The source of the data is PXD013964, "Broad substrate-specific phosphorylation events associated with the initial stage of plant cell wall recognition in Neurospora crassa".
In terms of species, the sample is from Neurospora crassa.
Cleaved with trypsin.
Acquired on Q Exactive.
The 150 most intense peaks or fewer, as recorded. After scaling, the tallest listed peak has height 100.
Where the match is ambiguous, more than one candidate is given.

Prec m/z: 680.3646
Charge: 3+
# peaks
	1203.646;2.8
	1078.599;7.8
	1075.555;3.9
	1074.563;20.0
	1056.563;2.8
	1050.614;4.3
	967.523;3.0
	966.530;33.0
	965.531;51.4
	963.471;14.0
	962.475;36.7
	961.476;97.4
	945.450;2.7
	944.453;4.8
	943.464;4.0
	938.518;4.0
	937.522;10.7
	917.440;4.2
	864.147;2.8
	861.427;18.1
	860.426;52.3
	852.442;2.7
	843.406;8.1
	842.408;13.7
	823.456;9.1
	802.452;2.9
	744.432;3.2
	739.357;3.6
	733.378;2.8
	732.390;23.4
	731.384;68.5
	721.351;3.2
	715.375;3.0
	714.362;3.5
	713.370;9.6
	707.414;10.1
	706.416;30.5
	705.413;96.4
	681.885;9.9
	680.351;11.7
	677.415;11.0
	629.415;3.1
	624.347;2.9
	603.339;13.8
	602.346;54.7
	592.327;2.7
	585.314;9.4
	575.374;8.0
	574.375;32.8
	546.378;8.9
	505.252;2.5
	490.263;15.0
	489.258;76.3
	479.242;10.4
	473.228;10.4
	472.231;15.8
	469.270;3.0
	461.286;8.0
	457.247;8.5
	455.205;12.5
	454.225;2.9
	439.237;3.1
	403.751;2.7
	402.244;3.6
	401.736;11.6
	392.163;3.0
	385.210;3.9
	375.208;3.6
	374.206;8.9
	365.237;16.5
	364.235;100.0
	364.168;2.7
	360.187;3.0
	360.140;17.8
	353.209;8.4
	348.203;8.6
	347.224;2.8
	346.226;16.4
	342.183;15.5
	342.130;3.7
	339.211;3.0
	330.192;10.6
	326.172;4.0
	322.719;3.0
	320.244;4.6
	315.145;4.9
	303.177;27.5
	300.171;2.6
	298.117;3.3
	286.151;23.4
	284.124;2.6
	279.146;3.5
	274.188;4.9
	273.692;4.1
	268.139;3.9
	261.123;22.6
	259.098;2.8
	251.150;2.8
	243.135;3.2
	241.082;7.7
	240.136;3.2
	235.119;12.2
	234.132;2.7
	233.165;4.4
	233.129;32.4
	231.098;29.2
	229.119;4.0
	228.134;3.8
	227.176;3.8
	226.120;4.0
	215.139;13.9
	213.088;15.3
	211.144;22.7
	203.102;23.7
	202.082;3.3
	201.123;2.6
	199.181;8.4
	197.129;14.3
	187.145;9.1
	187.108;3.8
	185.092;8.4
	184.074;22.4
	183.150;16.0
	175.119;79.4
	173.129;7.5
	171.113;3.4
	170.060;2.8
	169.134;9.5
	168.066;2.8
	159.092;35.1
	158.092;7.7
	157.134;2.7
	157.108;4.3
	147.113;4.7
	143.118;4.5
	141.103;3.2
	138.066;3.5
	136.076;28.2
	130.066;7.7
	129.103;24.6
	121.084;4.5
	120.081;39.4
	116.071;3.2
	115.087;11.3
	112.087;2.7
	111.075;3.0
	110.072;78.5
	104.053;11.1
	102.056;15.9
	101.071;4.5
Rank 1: LLHPIMPYITEELWQR
Certainty: 99%
Calculated mass: 2038.0710 Da
Matched intensity: 80%
Taxon: Neurospora crassa
Fragment assignments: imm. Q (101.071); imm. E (102.056); imm. M (104.053); imm. H (110.072); imm. H isotope (111.075); imm. R-NH3 (112.087); imm. Y (136.076); y1-H2O (157.108); y1-NH3 (158.092); imm. W (159.092); y1 (175.119); internal PI-CO (183.150); internal IT-CO (187.145); internal IT-H2O (197.129); a2 (199.181); internal TE-CO (203.102); internal PI (211.144); internal TE-H2O (213.088); internal IT (215.139); b2 (227.176); internal TE (231.098); internal PY-CO (233.129); internal PY-CO isotope (234.132); internal HP (235.119); internal EL (243.135); internal LH (251.150); internal PY (261.123); y2-NH3 (286.151); internal LW (300.171); y2 (303.177); internal WQ (315.145); internal TEE-H2O (342.130); internal PIM (342.183); b3-H2O (346.226); internal LHP (348.203); b6++ (353.209); internal TEE (360.140); b3 (364.235); b3 isotope (365.237); internal PYI (374.206); internal PYI isotope (375.208); internal MPY (392.163); b7++ (401.736); internal PIMP (439.237); b4 (461.286); y3-NH3 (472.231); internal ITEE (473.228); internal HPIM (479.242); y3 (489.258); y3 isotope (490.263); internal IMPY (505.252); a5 (546.378); b5 (574.375); b5 isotope (575.374); y4-NH3 (585.314); y4 (602.346); a6 (677.415); b6 (705.413); b6 isotope (706.416); b6 2nd isotope (707.414); y5-H2O (713.370); y5-NH3 (714.362); y5 (731.384); y5 isotope (732.390); y6-H2O (842.408); y6-H2O isotope (843.406); y6 (860.426); y6 isotope (861.427); y7-H2O (943.464); y7-NH3 (944.453); y7-NH3 isotope (945.450); y7 (961.476); y7 isotope (962.475); y7 2nd isotope (963.471); b8 (965.531); b8 isotope (966.530); y8 (1074.563)